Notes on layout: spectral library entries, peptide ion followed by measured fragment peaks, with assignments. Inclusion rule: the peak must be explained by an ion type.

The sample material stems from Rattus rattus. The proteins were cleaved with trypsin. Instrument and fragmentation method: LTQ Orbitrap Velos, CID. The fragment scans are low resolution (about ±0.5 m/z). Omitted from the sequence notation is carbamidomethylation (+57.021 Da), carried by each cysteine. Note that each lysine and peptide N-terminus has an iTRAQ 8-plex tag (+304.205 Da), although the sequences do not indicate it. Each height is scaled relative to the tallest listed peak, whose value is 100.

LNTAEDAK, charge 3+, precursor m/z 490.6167
317.29 <10> (b_3^2)
343.84 <33> (b_4-H2O^2)
352.86 <17> (b_4^2)
383.85 <8> (y_4^2)
408.52 <17> (b_5-H2O^2)
417.34 <21> (b_5^2)
418.38 <25> (b_1)
434.30 <2> (y_1-NH3)
451.37 <100> (y_1)
452.33 <11> (y_1+i)
465.69 <15> (b_6-H2O^2)
510.44 <29> (b_7^2)
522.33 <24> (y_2)
523.32 <3> (y_2+i)
532.30 <15> (b_2)
615.40 <7> (b_3-H2O)
619.38 <4> (y_3-H2O)
633.40 <16> (b_3)
634.37 <3> (b_3+i)
637.44 <34> (y_3)
638.39 <6> (y_3+i)
704.46 <31> (b_4)
705.46 <7> (b_4+i)
748.48 <7> (y_4-H2O)
766.53 <25> (y_4)
767.52 <6> (y_4+i)
833.49 <7> (b_5)
834.55 <3> (b_5+i)
948.52 <11> (b_6)
949.56 <4> (b_6+i)
How sure: 99%

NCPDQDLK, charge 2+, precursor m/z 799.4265
419.31 <38> (b_1)
451.38 <32> (y_1)
551.35 <20> (a_2)
564.42 <88> (y_2)
565.47 <16> (y_2+i)
579.36 <34> (b_2)
580.31 <9> (b_2+i)
679.56 <12> (y_3)
807.56 <10> (y_4)
919.52 <15> (b_5)
1017.44 <10> (b_6-NH3)
1019.61 <47> (y_6)
1020.60 <16> (y_6+i)
1034.48 <100> (b_6)
1035.52 <38> (b_6+i)
1147.67 <29> (b_7)
1148.66 <15> (b_7+i)
1179.60 <20> (y_7)
1180.66 <8> (y_7+i)
How sure: 99%